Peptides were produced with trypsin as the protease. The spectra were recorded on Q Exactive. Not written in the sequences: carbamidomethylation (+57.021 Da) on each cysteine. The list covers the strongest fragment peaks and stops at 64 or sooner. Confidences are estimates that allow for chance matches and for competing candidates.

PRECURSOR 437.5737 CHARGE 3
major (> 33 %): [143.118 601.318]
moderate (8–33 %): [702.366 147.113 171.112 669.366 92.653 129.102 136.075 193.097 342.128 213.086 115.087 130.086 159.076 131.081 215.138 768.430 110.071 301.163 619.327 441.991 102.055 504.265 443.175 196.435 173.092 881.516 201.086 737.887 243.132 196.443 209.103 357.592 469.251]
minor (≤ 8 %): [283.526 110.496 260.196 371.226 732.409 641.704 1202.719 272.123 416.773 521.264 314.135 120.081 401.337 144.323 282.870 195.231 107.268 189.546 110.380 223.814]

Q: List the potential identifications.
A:
- ASAAELVSINHAK - very strong

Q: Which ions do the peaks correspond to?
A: immonium E 102.055; immonium H 110.071; y1-H2O 129.102; y1-NH3 130.086; a2 131.081; y1 147.113; b2 159.076; y4 469.251; y6 669.366; y7 768.430; y8 881.516

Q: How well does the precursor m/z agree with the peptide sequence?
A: The error is +0.2 ppm, given a calculated m/z of 437.5736.

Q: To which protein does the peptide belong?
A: Si:ch211-210b2.2 (LOC115569421, A0A671TIB5), residues 739 to 751.

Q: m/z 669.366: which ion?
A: The signal at m/z 669.366 is annotated y6: the last 6 residues (SINHAK), charge 1+.

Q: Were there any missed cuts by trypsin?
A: No.